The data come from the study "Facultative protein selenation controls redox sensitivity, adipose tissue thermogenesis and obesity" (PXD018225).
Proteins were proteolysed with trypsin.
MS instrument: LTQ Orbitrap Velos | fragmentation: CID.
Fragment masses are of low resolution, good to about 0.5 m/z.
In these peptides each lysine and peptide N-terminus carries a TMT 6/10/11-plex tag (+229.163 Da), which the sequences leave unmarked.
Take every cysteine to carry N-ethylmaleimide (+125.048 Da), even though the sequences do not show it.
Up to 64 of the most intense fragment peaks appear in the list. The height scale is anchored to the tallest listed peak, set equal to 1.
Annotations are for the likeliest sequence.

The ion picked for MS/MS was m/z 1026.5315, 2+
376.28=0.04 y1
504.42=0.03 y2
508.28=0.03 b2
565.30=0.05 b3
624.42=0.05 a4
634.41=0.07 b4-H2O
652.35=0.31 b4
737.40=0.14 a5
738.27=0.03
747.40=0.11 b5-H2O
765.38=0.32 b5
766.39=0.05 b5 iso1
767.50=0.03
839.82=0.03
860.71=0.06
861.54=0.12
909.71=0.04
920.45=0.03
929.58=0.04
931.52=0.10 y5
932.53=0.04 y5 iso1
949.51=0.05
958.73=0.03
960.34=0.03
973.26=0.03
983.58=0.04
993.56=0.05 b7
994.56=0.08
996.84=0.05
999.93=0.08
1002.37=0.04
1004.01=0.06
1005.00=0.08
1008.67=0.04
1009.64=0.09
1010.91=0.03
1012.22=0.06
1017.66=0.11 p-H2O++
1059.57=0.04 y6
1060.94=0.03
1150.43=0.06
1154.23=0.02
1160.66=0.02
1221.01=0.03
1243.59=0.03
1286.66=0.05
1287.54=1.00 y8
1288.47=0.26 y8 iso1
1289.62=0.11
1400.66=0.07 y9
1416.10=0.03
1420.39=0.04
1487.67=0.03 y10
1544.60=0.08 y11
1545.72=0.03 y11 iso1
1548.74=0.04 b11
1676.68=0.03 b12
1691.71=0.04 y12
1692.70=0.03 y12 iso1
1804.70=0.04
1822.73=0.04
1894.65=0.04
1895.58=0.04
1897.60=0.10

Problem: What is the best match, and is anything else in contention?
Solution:
- MFGSIPMQACQQK (99%)